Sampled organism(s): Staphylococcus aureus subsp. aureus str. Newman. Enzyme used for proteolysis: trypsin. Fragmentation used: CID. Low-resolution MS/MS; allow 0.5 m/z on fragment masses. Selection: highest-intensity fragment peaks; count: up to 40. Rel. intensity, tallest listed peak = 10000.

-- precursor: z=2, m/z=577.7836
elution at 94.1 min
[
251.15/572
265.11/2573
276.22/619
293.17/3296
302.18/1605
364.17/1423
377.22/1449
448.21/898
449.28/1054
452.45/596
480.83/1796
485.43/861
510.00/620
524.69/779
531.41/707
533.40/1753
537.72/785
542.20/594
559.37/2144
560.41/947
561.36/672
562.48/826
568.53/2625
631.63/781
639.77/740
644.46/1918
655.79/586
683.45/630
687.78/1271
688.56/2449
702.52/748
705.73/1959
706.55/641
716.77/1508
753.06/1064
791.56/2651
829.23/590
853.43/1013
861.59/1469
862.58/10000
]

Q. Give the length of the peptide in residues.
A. The peptide has 9 residues.

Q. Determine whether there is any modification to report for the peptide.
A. Yes. To report: a heavy SILAC label on K9.

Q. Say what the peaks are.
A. {"302.18": "y2", "531.41": "y4", "644.46": "y5", "791.56": "y6", "862.58": "y7", "293.17": "b2", "364.17": "b3", "853.43": "b7", "265.11": "a2"}

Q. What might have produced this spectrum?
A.
1) YEAFLNDFK[Label:13C(6)15N(2)] (prob. 99%)